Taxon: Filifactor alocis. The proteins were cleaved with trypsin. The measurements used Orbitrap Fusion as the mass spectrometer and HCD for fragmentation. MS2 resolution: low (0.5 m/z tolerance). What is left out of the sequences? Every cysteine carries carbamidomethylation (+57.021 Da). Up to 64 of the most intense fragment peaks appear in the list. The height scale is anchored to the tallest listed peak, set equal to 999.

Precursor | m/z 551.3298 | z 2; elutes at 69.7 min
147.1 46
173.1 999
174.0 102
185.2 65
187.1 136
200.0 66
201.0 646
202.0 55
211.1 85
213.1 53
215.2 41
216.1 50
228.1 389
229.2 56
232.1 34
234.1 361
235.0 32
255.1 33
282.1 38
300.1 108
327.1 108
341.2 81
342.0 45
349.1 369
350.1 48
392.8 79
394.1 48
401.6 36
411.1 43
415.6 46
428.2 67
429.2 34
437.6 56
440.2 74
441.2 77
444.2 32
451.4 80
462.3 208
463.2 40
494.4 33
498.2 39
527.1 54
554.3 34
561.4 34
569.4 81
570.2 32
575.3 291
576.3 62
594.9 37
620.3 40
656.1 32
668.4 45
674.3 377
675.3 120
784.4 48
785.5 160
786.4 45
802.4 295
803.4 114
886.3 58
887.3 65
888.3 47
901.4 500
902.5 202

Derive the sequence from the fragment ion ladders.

The precursor ion at m/z 551.3298 carries charge 2+, so its neutral mass is 1100.645 Da.

With water plus a proton (19.018) as the starting point, the y ladder from the C-terminus reads:
y1 147.1: +128.1 = K/Q
y2 234.1: +87.0 = S
y3 349.1: +115.0 = D
y4 462.3: +113.2 = L/I
y5 575.3: +113.0 = L/I
y6 674.3: +99.0 = V
y7 802.4: +128.1 = K/Q
y8 901.4: +99.0 = V
Whole peptide (MH+) minus the last y ion: 200.3 = a gap that could be A + E, or L/I + S, or T + V

b ladder as read from the N-terminus, with a proton (1.007) as the base:
b2 201.0: +200.0 = a gap that could be A + E, or L/I + S, or T + V
b3 300.1: +99.1 = V
b4 428.2: +128.1 = K/Q

Sequence with mass gaps: {200.0}V(K/Q)VLLDS(K/Q). Each L may be isoleucine.

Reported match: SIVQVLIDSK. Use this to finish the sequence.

- SI: calculated 200.116, observed 200.0
The peptide's calculated mass is 1100.644 Da.

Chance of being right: 99%
Annotated peaks:
a2: 173.1
b2: 201.0
y8: 901.4
y6: 674.3
y3: 349.1
y2: 234.1
y7: 802.4
y5: 575.3
y4: 462.3
y8 iso1: 902.5
y6 iso1: 675.3
y7 iso1: 803.4
b3: 300.1
y8 2+: 451.4
b4: 428.2
y5 iso1: 576.3
y2-H2O: 216.1
y7-H2O: 784.4
y3 iso1: 350.1
y1: 147.1
b4-NH3: 411.1
y4 iso1: 463.2
b3-H2O: 282.1
y7 2+: 401.6
y4-H2O: 444.2